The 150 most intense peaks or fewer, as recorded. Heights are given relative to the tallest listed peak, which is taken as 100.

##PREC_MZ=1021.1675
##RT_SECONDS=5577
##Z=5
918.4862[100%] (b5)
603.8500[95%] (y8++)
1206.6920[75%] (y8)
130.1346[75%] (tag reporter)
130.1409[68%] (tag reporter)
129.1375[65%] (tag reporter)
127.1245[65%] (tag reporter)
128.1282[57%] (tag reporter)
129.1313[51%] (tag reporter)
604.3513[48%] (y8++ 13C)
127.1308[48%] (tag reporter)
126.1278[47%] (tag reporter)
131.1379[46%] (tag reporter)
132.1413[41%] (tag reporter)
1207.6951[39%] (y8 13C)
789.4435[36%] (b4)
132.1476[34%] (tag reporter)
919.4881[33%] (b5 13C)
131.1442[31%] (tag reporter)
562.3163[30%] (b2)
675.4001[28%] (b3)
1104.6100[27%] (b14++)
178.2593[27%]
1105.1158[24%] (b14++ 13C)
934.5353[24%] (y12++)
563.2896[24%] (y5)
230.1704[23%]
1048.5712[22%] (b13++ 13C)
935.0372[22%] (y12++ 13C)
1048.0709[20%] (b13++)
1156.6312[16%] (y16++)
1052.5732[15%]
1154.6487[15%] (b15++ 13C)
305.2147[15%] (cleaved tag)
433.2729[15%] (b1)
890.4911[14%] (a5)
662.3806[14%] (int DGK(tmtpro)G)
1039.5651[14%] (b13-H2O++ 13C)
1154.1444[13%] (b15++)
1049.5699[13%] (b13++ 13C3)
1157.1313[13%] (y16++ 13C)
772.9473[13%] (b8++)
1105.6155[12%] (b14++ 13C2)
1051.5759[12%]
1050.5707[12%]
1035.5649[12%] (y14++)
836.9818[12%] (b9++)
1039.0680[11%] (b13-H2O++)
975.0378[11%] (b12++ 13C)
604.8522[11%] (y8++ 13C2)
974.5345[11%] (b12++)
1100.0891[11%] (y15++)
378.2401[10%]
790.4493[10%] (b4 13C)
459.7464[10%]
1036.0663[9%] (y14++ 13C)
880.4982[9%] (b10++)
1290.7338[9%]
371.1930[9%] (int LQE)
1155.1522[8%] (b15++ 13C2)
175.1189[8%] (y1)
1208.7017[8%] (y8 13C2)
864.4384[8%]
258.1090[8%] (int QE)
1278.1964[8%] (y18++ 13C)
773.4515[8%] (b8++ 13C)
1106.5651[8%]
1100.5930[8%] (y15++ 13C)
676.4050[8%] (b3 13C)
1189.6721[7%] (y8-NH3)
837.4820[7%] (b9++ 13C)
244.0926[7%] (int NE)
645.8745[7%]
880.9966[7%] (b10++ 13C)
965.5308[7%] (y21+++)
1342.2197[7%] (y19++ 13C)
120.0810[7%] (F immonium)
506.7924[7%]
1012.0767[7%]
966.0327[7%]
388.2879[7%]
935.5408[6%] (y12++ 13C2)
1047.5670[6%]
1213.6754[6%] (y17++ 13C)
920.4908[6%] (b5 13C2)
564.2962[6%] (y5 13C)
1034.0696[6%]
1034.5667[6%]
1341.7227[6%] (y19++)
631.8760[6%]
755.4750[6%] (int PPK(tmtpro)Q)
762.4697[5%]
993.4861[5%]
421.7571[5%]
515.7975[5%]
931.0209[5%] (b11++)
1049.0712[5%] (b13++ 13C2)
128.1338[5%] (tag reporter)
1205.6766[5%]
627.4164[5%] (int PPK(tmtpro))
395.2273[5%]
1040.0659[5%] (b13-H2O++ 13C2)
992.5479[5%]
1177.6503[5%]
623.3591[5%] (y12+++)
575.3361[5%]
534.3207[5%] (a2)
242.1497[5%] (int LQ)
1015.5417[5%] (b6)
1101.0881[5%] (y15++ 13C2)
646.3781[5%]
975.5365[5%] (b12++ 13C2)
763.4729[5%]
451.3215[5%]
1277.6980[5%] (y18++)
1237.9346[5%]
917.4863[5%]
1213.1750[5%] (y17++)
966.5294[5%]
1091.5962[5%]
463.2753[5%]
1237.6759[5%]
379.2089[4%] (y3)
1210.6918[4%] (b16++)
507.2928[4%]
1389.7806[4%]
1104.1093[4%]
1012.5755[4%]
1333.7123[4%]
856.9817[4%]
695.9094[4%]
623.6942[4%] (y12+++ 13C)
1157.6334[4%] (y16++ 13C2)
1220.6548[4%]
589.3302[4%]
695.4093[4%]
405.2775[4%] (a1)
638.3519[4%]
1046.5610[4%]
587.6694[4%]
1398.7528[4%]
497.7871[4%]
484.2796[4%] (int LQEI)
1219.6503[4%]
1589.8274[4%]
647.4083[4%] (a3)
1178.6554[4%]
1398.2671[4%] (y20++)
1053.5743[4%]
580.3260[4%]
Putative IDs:
#1 (tmtpro)-QELNEPPK(tmtpro)QSTSFLVLQEILESDGK(tmtpro)GDPNK(tmtpro)PSGFR, probability 0.99
Modifications: a TMTpro tag on the N-terminus, a TMTpro tag on K8, a TMTpro tag on K25 and a TMTpro tag on K30 | Chemical formula: C202[13C]28H370N50[15N]8O70 | Theoretical neutral mass: 5100.7878 Da | Cleavages seen: 25 of 34 | Precursor neutral mass: 5100.801 Da

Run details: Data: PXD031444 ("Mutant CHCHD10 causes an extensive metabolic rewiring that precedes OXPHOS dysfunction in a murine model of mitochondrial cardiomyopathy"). Source organism: Mus musculus. Sample conditions: material: heart. For digestion, trypsin was used. Fragmentation: HCD; instrument: Orbitrap Fusion Lumos.